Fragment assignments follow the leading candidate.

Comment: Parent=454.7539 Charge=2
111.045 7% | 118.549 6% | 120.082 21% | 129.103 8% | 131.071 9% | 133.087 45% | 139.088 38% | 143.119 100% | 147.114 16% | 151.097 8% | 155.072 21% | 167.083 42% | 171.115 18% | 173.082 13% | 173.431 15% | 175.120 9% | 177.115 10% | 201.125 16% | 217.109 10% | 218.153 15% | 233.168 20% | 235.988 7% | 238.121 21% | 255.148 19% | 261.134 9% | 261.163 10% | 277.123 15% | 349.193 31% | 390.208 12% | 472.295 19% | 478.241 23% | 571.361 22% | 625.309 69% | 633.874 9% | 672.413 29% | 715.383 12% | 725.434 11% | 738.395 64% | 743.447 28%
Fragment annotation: 120.082 imm. F, 129.103 y1-H2O, 143.119 a2, 147.114 y1, 171.115 b2, 201.125 y2-NH3, 218.153 y2, 233.168 internal LF-CO, 261.163 internal LF, 277.123 internal FE, 349.193 y3, 390.208 internal LFE, 478.241 y4, 625.309 y5, 738.395 y6
Interpretation: GLLFEMAK
Confidence: 99%
Other candidates: none close
Error: +10.5 ppm | Intensity explained: 51% | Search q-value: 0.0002 | Order not fixed by the main ion series: G1-L2

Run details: Protein digestion was performed with trypsin. Recorded with HCD fragmentation (instrument: Orbitrap Fusion).